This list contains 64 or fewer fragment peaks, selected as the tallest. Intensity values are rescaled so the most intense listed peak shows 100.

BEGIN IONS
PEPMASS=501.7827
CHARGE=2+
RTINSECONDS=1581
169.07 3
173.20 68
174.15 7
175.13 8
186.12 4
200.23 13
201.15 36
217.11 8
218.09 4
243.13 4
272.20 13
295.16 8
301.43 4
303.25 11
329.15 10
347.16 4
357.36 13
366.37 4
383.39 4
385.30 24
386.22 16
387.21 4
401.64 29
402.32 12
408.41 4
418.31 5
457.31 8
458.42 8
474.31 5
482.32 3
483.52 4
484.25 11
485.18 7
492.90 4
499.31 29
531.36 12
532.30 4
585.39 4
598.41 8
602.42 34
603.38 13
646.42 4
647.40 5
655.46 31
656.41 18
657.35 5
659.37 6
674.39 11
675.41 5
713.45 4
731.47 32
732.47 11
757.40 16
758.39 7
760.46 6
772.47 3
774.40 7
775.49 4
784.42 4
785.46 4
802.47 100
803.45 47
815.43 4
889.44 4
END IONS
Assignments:
303.25	y2 +RK
418.31	y3 +D
531.36	y4 +L
602.42	y5 +A
731.47	y6 +E
366.37	y6 2+
802.47	y7 +A
201.15	b2 +SI
272.20	b3 +A
713.45	y6-H2O
357.36	y6-H2O 2+
784.42	y7-H2O
785.46	y7-NH3
173.20	a2
492.90	precursor-H2O 2+
532.30	y4 isotope
603.38	y5 isotope
732.47	y6 isotope
803.45	y7 isotope
Best match: SIAEALDRK - 0.99
Elemental formula: C42H75N13O15; Share of listed intensity explained: 52%; Cleavages seen: 6 of 8; Order not fixed by the main ion series: S1-I2, R8-K9

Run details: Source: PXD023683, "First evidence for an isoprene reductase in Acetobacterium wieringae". Sample conditions: organism: enrichment culture (Acetobacterium wieringae and Comamonas sp.); material: cells; medium: H2/bicarbonate minimal medium; treatment: no isoprene; time: 10 days. Proteolysis: trypsin. Which instrument and fragmentation? Orbitrap Fusion Lumos and HCD. Low-resolution MS/MS; allow 0.5 m/z on fragment masses.